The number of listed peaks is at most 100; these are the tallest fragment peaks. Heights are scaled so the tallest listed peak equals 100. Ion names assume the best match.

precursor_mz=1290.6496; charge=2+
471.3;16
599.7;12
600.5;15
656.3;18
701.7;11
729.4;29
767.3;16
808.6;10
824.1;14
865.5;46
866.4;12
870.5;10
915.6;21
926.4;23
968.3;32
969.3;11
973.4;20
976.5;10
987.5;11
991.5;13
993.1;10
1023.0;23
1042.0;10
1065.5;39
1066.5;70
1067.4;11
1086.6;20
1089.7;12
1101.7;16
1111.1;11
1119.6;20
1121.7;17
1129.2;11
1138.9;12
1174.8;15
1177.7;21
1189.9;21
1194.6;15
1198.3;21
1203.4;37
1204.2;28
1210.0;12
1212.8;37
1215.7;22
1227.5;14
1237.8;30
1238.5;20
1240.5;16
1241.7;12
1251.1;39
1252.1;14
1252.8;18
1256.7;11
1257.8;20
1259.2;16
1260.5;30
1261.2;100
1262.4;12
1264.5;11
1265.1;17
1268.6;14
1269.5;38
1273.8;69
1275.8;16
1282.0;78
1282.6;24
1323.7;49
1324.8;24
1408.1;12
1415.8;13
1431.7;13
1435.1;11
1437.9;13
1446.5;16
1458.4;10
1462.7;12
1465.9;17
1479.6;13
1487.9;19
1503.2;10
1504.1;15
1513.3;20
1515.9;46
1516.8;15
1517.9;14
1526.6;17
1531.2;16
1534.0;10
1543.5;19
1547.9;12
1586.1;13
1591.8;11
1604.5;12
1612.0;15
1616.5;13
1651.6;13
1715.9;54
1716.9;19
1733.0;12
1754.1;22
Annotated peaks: y7 (865.5); y9 +AE (1065.5); y10 +E (1194.6); y11 +E (1323.7); y12 +R (1479.6); y18^2+ (1119.6); b2 +[TMT6plex]-LQ (471.3); b4 +EE (729.4); b6 +ML (973.4); b7 +Q (1101.7); b8 +R (1257.8); b10 +EE (1515.9); b12 +AE (1715.9); y8-H2O (976.5); y12-NH3 (1462.7); precursor-H2O^2+ (1282.0); y7 isotope (866.4); y11 isotope (1324.8); b10 isotope (1516.8); b12 isotope (1716.9)
Rank 1: [TMT6plex]-LQEEMLQREEAENTLQSFR
How sure: 99%
Not ruled out: none in contention
PTMs: a TMT 6/10/11-plex tag on the N-terminus
Theoretical neutral mass: 2579.2853 Da
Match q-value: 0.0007
Organism: Homo sapiens
Observed mass: 2579.285 Da
Stretches of unproven order: M5-L6, A11-E12, N13-R19

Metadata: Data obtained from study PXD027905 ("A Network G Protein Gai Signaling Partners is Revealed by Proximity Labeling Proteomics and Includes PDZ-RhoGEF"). The material is from Homo sapiens. Enzyme: trypsin. Fragmentation was carried out by CID, with Orbitrap Fusion as the instrument. Fragment masses are of low resolution, good to about 0.5 m/z.